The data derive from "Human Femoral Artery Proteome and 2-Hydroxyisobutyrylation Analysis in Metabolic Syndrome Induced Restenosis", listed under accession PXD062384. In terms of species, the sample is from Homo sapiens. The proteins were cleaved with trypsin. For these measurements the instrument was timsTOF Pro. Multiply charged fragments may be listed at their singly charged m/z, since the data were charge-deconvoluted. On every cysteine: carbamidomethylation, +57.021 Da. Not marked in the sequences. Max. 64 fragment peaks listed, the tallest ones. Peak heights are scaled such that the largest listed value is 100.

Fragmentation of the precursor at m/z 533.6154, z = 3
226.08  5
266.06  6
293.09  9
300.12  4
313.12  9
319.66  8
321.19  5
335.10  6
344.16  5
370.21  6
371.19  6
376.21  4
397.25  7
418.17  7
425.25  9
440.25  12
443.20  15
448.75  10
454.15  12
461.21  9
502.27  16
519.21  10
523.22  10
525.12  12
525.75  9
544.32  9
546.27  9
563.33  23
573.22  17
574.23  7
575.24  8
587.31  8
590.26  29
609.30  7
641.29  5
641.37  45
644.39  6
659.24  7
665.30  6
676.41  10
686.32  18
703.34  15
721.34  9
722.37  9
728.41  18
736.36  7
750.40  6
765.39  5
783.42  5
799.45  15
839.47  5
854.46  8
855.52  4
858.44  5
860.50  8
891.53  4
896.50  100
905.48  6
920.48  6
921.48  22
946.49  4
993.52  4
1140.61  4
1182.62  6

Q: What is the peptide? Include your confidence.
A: FANQEIPASPFHIK, probability 0.99

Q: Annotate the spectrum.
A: y3+ at 397.25, y4+ at 544.32, y5+ at 641.37, y5++ at 321.19, y6+ at 728.41, y7+ at 799.45, y8+ at 896.50, y8++ at 448.75, b4+ at 461.21, b5+ at 590.26, b6+ at 703.34, y8-NH3++ at 440.25, b4-H2O+ at 443.20, b5-NH3+ at 573.22, b6-NH3+ at 686.32

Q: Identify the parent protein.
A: Filamin-C (FLNC, Q14315), residues 847 to 860.

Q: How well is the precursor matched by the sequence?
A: The computed m/z is 533.6157; the error is therefore -0.6 ppm.